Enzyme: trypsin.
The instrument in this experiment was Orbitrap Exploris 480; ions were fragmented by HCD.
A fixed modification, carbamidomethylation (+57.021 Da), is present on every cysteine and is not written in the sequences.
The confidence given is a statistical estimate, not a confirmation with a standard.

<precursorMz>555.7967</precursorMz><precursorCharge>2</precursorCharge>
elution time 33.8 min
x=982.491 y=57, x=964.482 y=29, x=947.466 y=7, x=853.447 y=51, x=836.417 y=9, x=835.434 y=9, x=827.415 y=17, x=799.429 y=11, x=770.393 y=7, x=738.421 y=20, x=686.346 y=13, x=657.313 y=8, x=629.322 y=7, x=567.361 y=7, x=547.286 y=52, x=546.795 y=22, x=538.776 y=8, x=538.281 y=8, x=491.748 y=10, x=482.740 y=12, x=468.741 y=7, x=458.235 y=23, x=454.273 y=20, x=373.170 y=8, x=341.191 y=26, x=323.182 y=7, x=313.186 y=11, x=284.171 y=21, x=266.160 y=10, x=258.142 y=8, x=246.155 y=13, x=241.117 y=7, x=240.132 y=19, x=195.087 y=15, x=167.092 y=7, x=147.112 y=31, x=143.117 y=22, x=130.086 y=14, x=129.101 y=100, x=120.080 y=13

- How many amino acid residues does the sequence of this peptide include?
  Residues: 10.

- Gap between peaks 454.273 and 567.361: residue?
  The difference is 113.088, which corresponds to leucine or isoleucine (L/I), residue mass 113.084.

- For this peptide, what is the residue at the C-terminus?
  It is lysine (K).

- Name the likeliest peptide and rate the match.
  * KEDGNILGHK (99%)

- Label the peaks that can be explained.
  147.112 -> y1, 284.171 -> y2, 341.191 -> y3, 454.273 -> y4, 567.361 -> y5, 738.421 -> y7, 853.447 -> y8, 982.491 -> y9, 491.748 -> y9^2+, 258.142 -> b2, 373.170 -> b3, 657.313 -> b6, 770.393 -> b7, 827.415 -> b8, 964.482 -> b9, 482.740 -> b9^2+, 129.101 -> y1-H2O, 130.086 -> y1-NH3, 266.160 -> y2-H2O, 323.182 -> y3-H2O, 835.434 -> y8-H2O, 836.417 -> y8-NH3, 240.132 -> b2-H2O, 241.117 -> b2-NH3, 947.466 -> b9-NH3, 629.322 -> a6, 799.429 -> a8, 546.795 -> prec-H2O^2+, 547.286 -> prec-NH3^2+, 167.092 -> int(GH-CO), 195.087 -> int(GH)